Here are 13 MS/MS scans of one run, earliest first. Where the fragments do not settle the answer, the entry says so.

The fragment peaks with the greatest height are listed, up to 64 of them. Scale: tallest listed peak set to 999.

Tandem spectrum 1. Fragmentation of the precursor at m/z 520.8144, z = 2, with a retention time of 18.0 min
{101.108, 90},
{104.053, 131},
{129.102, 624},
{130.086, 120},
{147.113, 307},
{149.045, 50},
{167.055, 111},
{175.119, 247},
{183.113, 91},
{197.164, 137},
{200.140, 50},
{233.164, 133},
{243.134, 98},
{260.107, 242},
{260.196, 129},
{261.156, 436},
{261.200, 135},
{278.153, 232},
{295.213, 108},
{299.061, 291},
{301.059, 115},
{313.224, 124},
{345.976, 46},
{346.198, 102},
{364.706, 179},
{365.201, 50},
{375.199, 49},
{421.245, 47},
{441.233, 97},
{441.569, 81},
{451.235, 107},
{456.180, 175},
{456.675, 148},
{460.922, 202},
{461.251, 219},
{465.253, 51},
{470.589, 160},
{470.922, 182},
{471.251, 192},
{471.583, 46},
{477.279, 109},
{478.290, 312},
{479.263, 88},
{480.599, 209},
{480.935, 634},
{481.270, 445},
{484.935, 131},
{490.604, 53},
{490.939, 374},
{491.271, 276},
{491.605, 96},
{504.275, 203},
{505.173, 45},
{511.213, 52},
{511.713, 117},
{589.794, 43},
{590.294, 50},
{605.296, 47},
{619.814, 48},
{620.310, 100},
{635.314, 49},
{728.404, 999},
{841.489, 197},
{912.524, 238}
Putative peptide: KALPVNKDR (uncertain, 60%); alternatively something else (uncertain, 40%)
Measured neutral mass: 1039.614 Da
Fragment matches: 175.119 y1, 728.404 y6, 364.706 y6 2+, 841.489 y7, 421.245 y7 2+, 912.524 y8, 200.140 b2, 313.224 b3, 183.113 b2-NH3, 295.213 b3-H2O, 101.108 a1

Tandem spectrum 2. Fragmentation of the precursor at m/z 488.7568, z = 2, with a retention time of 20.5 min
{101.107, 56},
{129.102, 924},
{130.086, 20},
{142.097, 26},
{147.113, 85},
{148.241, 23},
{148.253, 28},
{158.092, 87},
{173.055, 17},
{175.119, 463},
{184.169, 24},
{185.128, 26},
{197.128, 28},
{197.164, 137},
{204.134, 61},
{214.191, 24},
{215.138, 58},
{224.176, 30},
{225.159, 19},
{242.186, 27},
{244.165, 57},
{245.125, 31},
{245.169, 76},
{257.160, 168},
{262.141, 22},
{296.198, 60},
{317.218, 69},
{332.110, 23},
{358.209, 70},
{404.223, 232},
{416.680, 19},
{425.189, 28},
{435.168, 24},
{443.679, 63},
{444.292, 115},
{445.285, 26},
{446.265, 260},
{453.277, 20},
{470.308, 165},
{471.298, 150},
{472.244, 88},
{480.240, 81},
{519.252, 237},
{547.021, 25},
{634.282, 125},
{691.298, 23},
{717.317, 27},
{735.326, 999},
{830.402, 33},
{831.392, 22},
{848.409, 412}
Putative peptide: KITDDAASR (secure, 99%)
Mass error: +0.5 ppm
Intensity explained: 51%
Cleavages seen: 6 of 8
Measured neutral mass: 975.499 Da
Fragment matches: 175.119 y1, 404.223 y4, 519.252 y5, 634.282 y6, 735.326 y7, 848.409 y8, 242.186 b2, 158.092 y1-NH3, 245.125 y2-NH3, 717.317 y7-H2O, 830.402 y8-H2O, 224.176 b2-H2O, 225.159 b2-NH3, 101.107 a1, 214.191 a2, 480.240 precursor-NH3 2+, 197.128 internal IT-H2O, 215.138 internal IT, 332.110 internal TDD

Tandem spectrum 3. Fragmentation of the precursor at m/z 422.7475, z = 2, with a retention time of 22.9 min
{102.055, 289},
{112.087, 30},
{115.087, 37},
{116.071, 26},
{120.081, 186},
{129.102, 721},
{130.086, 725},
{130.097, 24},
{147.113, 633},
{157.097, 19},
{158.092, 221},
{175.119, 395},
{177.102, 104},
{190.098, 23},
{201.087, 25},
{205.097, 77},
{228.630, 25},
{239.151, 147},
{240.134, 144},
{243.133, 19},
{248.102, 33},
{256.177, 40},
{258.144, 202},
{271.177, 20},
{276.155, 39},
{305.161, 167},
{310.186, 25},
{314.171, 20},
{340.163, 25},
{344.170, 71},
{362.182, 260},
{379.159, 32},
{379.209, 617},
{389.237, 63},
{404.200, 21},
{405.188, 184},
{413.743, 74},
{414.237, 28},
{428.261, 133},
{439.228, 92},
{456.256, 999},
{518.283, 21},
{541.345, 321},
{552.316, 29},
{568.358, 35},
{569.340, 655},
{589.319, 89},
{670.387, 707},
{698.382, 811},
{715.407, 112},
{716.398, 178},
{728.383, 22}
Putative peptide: VRAELEK (probable, 90%)
Mass error: -1.1 ppm
Intensity explained: 70%
Cleavages seen: 5 of 6
Measured neutral mass: 843.480 Da
Fragment matches: 147.113 y1, 276.155 y2, 389.237 y3, 518.283 y4, 589.319 y5, 256.177 b2, 456.256 b4, 228.630 b4 2+, 569.340 b5, 698.382 b6, 129.102 y1-H2O, 130.086 y1-NH3, 258.144 y2-H2O, 239.151 b2-NH3, 310.186 b3-NH3, 439.228 b4-NH3, 552.316 b5-NH3, 428.261 a4, 541.345 a5, 670.387 a6, 413.743 precursor-H2O 2+, 414.237 precursor-NH3 2+, 201.087 internal AE, 243.133 internal EL, 314.171 internal AEL, 102.055 immonium E, 112.087 immonium R-NH3

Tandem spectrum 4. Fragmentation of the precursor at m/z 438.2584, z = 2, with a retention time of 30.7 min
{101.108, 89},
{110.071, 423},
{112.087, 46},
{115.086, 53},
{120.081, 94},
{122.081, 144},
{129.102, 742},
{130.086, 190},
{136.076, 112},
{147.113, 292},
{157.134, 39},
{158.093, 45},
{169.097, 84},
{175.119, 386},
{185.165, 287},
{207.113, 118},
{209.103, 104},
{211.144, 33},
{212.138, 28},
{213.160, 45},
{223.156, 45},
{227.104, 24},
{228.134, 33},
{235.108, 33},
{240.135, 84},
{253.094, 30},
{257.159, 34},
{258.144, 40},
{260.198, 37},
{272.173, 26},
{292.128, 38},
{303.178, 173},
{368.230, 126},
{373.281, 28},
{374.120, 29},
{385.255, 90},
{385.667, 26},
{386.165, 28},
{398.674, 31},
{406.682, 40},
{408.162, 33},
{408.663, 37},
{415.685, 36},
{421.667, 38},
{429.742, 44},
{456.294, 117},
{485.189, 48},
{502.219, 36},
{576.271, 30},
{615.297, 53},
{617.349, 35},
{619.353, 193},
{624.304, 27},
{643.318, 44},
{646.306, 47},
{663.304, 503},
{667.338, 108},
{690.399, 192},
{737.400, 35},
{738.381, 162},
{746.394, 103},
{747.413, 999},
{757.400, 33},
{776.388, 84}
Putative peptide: KGAYAPLR (secure, 99%)
Mass error: -0.3 ppm
Intensity explained: 36%
Cleavages seen: 6 of 7
Measured neutral mass: 874.502 Da
Fragment matches: 175.119 y1, 385.255 y3, 456.294 y4, 619.353 y5, 690.399 y6, 747.413 y7, 257.159 b3, 158.093 y1-NH3, 368.230 y3-NH3, 169.097 b2-NH3, 240.135 b3-NH3, 101.108 a1, 429.742 precursor-NH3 2+, 292.128 internal GAY, 112.087 immonium R-NH3, 136.076 immonium Y

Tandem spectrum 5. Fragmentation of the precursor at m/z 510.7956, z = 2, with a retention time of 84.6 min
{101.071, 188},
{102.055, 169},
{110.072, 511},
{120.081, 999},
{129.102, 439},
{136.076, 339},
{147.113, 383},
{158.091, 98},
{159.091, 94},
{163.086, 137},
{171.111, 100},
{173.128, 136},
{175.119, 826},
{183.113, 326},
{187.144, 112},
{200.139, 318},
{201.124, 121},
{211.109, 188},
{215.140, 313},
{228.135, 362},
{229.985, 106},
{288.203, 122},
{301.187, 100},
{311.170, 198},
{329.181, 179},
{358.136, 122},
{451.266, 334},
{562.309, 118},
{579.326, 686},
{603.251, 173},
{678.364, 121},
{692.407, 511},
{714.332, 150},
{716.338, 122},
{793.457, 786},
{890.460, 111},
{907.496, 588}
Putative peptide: INTLQYIR (secure, 99%)
Mass error: +0.3 ppm
Intensity explained: 58%
Cleavages seen: 7 of 7
Measured neutral mass: 1019.577 Da
Fragment matches: 175.119 y1, 288.203 y2, 451.266 y3, 579.326 y4, 692.407 y5, 793.457 y6, 907.496 y7, 228.135 b2, 329.181 b3, 158.091 y1-NH3, 211.109 b2-NH3, 311.170 b3-H2O, 200.139 a2, 301.187 a3, 187.144 internal TL-CO, 215.140 internal TL, 101.071 immonium Q, 136.076 immonium Y

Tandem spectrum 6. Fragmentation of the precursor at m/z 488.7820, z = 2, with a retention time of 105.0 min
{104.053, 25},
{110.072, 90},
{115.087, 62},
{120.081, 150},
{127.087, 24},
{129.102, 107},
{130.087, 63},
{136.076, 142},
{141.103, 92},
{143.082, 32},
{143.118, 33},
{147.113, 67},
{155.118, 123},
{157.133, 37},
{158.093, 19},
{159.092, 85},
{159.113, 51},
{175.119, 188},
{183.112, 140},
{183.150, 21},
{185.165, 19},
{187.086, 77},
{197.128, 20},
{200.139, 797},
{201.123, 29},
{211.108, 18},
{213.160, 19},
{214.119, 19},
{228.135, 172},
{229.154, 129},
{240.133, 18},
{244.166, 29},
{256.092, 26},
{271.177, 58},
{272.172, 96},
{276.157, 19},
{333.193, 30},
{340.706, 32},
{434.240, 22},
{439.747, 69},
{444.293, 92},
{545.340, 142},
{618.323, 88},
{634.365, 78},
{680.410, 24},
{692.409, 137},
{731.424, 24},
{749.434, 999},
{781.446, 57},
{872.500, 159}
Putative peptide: NIGFTGVLR (probable, 90%)
Mass error: -0.7 ppm
Intensity explained: 56%
Cleavages seen: 5 of 8
Measured neutral mass: 975.549 Da
Fragment matches: 175.119 y1, 444.293 y4, 545.340 y5, 692.409 y6, 749.434 y7, 228.135 b2, 158.093 y1-NH3, 271.177 y2-NH3, 731.424 y7-H2O, 211.108 b2-NH3, 200.139 a2, 185.165 internal VL-CO, 213.160 internal VL, 120.081 immonium F

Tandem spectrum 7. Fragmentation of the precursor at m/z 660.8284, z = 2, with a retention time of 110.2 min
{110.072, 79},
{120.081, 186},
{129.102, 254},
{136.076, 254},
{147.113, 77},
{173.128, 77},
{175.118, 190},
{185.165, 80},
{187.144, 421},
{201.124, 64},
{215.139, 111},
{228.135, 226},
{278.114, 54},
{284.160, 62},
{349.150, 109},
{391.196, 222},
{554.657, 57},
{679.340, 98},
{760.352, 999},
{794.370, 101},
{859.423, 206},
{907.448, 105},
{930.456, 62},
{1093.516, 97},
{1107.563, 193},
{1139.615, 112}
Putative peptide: LNYAVPAAC(cam)WR (probable, 95%)
Mass error: -1.7 ppm
Intensity explained: 54%
Cleavages seen: 5 of 10
Measured neutral mass: 1319.642 Da
Fragment matches: 175.118 y1, 760.352 y6, 859.423 y7, 930.456 y8, 1093.516 y9, 228.135 b2, 391.196 b3, 278.114 internal NY, 349.150 internal NYA, 136.076 immonium Y
Another precursor seems to contribute: TLSIIDSGVGMTK, charge 2, m/z 661.36; its peaks: 147.113 y1, 215.139 b2, 679.340 y7, 794.370 y8, 907.448 y9, 1107.563 y11

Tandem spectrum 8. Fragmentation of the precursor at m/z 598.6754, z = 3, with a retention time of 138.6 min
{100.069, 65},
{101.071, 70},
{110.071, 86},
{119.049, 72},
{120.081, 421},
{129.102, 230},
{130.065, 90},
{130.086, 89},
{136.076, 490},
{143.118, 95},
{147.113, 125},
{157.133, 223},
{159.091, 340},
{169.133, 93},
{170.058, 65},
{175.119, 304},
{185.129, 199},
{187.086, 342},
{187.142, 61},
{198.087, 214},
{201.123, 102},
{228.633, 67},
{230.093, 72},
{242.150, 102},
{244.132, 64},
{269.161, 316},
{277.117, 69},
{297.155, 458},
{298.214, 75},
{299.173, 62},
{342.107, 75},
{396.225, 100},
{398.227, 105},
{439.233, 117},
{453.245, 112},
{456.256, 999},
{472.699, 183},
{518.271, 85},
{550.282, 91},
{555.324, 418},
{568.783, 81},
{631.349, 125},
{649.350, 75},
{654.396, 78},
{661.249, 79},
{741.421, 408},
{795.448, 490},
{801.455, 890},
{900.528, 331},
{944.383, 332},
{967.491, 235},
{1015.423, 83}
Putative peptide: no reliable match
Measured neutral mass: 1793.004 Da

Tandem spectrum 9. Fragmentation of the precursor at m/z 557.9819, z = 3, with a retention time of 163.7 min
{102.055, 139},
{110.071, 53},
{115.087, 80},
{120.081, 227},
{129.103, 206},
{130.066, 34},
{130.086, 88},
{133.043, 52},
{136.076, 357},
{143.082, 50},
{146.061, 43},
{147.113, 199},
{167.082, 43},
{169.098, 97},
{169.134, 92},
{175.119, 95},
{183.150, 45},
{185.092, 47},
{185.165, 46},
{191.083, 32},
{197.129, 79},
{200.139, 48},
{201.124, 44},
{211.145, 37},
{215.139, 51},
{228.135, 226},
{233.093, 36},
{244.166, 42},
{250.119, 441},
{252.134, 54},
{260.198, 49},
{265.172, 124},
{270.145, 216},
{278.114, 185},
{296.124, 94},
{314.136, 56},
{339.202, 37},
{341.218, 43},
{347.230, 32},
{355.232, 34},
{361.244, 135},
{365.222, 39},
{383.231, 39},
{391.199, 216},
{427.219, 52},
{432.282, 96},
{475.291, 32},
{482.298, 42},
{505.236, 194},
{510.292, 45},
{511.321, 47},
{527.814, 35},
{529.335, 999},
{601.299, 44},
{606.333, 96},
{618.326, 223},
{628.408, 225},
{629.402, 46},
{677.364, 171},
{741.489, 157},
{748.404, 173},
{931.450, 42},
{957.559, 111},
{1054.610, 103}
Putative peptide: NYLNLPSEIVPATLK (secure, 99%)
Mass error: -0.3 ppm
Intensity explained: 78%
Cleavages seen: 12 of 14
Measured neutral mass: 1670.924 Da
Fragment matches: 147.113 y1, 260.198 y2, 361.244 y3, 432.282 y4, 529.335 y5, 265.172 y5 2+, 628.408 y6, 741.489 y7, 957.559 y9, 1054.610 y10, 527.814 y10 2+, 278.114 b2, 391.199 b3, 505.236 b4, 618.326 b5, 931.450 b8, 129.103 y1-H2O, 130.086 y1-NH3, 511.321 y5-H2O, 601.299 b5-NH3, 250.119 a2, 167.082 internal PS-H2O, 169.098 internal PA, 169.134 internal VP-CO, 183.150 internal LP-CO, 185.092 internal PS, 197.129 internal VP, 200.139 internal LN-CO, 211.145 internal LP, 215.139 internal TL, 228.135 internal LN, 252.134 internal PAT-H2O, 270.145 internal PAT, 296.124 internal PSE-H2O, 314.136 internal PSE, 341.218 internal LNL, 383.231 internal PATL, 427.219 internal LPSE, 102.055 immonium E, 136.076 immonium Y

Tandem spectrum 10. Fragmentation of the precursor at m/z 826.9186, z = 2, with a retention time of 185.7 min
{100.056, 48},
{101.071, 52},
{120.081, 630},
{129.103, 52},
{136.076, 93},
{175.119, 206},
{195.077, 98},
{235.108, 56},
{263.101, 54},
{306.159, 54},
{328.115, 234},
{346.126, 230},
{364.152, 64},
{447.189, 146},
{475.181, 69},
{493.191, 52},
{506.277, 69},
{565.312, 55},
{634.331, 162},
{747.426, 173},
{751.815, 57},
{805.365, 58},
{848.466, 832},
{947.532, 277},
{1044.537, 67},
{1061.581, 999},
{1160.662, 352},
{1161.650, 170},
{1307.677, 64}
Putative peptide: ETDFVNVTIQSLMR (secure, 99%)
Mass error: -0.8 ppm
Intensity explained: 86%
Cleavages seen: 10 of 13
Measured neutral mass: 1651.823 Da
Fragment matches: 175.119 y1, 306.159 y2, 506.277 y4, 634.331 y5, 747.426 y6, 848.466 y7, 947.532 y8, 1061.581 y9, 1160.662 y10, 346.126 b3, 493.191 b4, 805.365 b7, 1044.537 y9-NH3, 328.115 b3-H2O, 475.181 b4-H2O, 235.108 internal DF-CO, 263.101 internal DF, 364.152 internal TDF, 101.071 immonium Q, 120.081 immonium F

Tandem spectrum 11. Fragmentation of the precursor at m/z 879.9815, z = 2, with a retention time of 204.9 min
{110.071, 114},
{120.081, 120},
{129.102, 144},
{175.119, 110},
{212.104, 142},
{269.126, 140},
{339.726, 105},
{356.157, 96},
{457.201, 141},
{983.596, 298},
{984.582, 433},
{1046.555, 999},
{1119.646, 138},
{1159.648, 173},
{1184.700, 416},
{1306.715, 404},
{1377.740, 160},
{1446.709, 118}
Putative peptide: GPNLAFLPVLAFEGGTR (probable, 90%)
Mass error: +1.1 ppm
Intensity explained: 53%
Cleavages seen: 6 of 16
Measured neutral mass: 1757.948 Da
Fragment matches: 175.119 y1, 1046.555 y10, 1159.648 y11, 1306.715 y12, 1377.740 y13, 269.126 b3, 212.104 internal PN, 120.081 immonium F

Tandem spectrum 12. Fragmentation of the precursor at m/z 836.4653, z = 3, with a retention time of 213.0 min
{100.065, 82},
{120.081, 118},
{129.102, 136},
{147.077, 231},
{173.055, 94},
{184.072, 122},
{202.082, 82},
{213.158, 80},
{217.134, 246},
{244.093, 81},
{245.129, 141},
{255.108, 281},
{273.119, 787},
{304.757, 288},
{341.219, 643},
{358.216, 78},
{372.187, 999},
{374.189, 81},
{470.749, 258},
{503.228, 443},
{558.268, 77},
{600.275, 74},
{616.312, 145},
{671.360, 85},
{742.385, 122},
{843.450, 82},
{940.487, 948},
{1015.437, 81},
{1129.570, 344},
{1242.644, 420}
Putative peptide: unassigned
Measured neutral mass: 2506.374 Da

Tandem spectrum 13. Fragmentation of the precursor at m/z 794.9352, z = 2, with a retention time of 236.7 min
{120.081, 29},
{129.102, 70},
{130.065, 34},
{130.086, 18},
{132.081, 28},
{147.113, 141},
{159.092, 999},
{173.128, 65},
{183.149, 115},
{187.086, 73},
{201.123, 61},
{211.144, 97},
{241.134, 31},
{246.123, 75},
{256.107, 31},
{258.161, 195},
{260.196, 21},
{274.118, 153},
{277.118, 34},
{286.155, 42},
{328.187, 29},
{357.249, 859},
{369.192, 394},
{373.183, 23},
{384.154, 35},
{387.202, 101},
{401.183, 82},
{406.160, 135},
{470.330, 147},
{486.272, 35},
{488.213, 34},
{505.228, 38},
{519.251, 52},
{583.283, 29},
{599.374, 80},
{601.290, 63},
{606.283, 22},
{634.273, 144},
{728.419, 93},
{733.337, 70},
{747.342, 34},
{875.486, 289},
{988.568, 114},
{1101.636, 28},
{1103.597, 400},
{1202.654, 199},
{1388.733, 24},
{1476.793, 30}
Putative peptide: LSWVDIFEEIPIK (secure, 99%)
Mass error: +0.6 ppm
Intensity explained: 90%
Cleavages seen: 11 of 12
Measured neutral mass: 1587.856 Da
Fragment matches: 147.113 y1, 260.196 y2, 357.249 y3, 470.330 y4, 599.374 y5, 728.419 y6, 875.486 y7, 988.568 y8, 1103.597 y9, 1202.654 y10, 1388.733 y11, 201.123 b2, 387.202 b3, 486.272 b4, 601.290 b5, 129.102 y1-H2O, 130.086 y1-NH3, 369.192 b3-H2O, 583.283 b5-H2O, 173.128 a2, 183.149 internal IP-CO, 211.144 internal IP, 246.123 internal SW-CO, 256.107 internal SW-H2O, 258.161 internal WV-CO, 274.118 internal SW, 277.118 internal FE, 286.155 internal WV, 328.187 internal VDI, 373.183 internal SWV, 401.183 internal WVD, 406.160 internal FEE, 488.213 internal SWVD, 505.228 internal DIFE, 120.081 immonium F, 159.092 immonium W

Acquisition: Enzymatic digestion was performed using trypsin. The instrument used was Q Exactive.